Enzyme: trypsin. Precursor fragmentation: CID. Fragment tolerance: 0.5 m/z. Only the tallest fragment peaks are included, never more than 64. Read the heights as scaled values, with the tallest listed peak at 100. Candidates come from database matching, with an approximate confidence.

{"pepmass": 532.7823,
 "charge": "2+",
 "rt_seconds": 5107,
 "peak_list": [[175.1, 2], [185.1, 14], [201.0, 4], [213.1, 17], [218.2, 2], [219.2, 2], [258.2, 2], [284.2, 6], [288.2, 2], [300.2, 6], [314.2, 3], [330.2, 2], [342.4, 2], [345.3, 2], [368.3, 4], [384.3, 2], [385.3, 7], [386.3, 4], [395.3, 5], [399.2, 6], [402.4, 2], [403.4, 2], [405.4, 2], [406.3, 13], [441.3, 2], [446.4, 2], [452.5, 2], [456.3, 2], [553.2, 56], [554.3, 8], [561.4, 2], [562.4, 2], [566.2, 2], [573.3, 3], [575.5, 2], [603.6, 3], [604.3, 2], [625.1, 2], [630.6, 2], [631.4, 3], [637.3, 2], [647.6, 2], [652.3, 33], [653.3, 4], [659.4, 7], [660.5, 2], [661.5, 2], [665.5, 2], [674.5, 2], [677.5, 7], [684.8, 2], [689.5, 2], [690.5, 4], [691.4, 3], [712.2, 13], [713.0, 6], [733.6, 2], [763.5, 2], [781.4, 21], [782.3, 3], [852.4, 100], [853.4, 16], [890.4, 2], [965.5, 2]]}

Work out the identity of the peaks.
y7 (852.4) | y4 (553.2) | y5 (652.3) | y6 (781.4) | b2 (213.1) | y7 13C (853.4) | a2 (185.1) | y3 (406.3) | y4 13C (554.3) | b6 (659.4) | a4 (385.3) | b3 (284.2) | b4-H2O (395.3) | y5 13C (653.3) | y6 13C (782.3) | a6 (631.4) | y1 (175.1) | y8 (965.5) | b6 13C (660.5)

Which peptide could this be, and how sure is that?
* VIAEVFC[+57.0215]AR, confident

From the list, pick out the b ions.
b2, b3 and b6.

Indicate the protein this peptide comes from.
Glucose-6-phosphate isomerase (B9G79_14760, A0A1Z3NBC0, Bdellovibrio bacteriovorus), residues 75 to 83.

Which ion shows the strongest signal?
m/z 852.4 represents y7, namely the last 7 residues (AEVFCAR), charge 1+.